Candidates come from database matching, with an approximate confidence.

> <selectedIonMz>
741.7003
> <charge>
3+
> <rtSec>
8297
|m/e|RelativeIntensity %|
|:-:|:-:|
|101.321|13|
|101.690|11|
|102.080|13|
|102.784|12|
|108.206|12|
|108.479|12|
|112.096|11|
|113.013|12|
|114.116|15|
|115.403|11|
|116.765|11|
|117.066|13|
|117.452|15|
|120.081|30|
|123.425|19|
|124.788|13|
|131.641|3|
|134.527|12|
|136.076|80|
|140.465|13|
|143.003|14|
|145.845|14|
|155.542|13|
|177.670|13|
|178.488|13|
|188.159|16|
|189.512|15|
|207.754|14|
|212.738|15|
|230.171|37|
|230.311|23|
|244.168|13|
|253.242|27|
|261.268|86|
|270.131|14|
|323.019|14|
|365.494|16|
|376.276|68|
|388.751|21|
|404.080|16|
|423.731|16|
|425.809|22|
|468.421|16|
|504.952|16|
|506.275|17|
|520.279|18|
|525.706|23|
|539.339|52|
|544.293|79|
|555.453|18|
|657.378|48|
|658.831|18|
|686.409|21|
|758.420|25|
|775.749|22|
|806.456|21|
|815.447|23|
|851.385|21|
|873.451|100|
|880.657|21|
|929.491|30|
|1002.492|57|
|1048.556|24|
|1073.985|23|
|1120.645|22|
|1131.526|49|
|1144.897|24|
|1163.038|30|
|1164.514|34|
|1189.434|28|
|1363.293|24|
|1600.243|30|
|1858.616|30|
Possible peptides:
1) [TMT6plex]-QADITDEEYNEFYK[TMT6plex] | 99%
Modifications: a TMT 6/10/11-plex tag on the N-terminus and a TMT 6/10/11-plex tag on K14 | Precursor mass error: +0.3 ppm | Share of listed intensity explained: 39% | Bonds covered: 11 of 13 | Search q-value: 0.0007 | Protein: Heat shock protein 90kDa beta (MGAL_10B062315, A0A8B6H283) | Protein positions: 355-368 | Organism: Mytilus galloprovincialis
Peak labels:
120.081 F immonium
136.076 Y immonium
230.171 tag ion
376.276 y1
539.339 y2
544.293 b3
657.378 b4
686.409 y3
758.420 b5
815.447 y4
873.451 b6
929.491 y5
1002.492 b7
1131.526 b8

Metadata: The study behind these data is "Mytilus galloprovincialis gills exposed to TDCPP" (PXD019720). Sample from Mytilus galloprovincialis. Sample conditions: run type: fraction series; material: gills; mixed conditions: control, solvent control (acetone) and TDCPP 10 µg/L at 7 and 28 days; extract: high pH reversed-phase peptide fraction; fraction: fraction 1. Peptides were generated by digestion with trypsin. Analysis was carried out on LTQ Orbitrap Elite.